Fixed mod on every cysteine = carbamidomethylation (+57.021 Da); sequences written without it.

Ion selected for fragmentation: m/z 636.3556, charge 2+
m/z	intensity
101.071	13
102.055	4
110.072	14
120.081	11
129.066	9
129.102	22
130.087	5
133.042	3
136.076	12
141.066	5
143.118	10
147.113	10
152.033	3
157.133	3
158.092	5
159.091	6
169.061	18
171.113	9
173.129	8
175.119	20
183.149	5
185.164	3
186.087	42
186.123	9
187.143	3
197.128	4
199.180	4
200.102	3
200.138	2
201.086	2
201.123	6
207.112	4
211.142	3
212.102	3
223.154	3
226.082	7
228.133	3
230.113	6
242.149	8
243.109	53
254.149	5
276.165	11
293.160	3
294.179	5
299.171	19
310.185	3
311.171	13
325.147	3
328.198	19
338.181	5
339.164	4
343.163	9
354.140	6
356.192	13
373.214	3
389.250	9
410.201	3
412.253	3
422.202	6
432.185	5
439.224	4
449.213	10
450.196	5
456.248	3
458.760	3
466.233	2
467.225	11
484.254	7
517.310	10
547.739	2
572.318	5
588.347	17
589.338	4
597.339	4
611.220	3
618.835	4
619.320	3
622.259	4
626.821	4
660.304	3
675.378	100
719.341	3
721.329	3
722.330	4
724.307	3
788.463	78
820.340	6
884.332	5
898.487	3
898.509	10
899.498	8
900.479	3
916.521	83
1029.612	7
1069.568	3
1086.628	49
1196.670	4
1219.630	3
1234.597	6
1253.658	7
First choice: GQGLQISAQLTR
Match confidence: firm
Other contenders: none found
Modified residues: none; Molecular formula: C53H94N18O18; Monoisotopic mass: 1270.6993 Da; Error: -2.1 ppm; Matched intensity: 67%; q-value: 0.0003; Residues whose order the peaks leave open: G1-Q2
Ions assigned: 175.119 = y1, 276.165 = y2, 389.250 = y3, 517.310 = y4, 588.347 = y5, 675.378 = y6, 788.463 = y7, 916.521 = y8, 458.760 = y8(2+), 1029.612 = y9, 1086.628 = y10, 186.087 = b2, 243.109 = b3, 356.192 = b4, 484.254 = b5, 597.339 = b6, 898.509 = y8-H2O, 899.498 = y8-NH3, 1196.670 = y11-H2O, 169.061 = b2-NH3, 226.082 = b3-NH3, 338.181 = b4-H2O, 339.164 = b4-NH3, 467.225 = b5-NH3, 158.092 = a2, 328.198 = a4, 143.118 = internal-GL-CO, 171.113 = internal-GL, 173.129 = internal-IS-CO, 200.102 = internal-AQ, 201.123 = internal-IS, 242.149 = internal-LQ, 299.171 = internal-QGL, 412.253 = internal-GLQI, 101.071 = imm Q

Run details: Sample: Arabidopsis thaliana. Conditions of this sample: strain: Col-0; material: root; treatment: biotin 150 µM, 1 h; extract: streptavidin pull-down of biotinylated proteins. Proteins were digested with trypsin. Which instrument? Q Exactive HF. Fragment peaks have been charge-reduced to 1+ wherever their charge could be determined.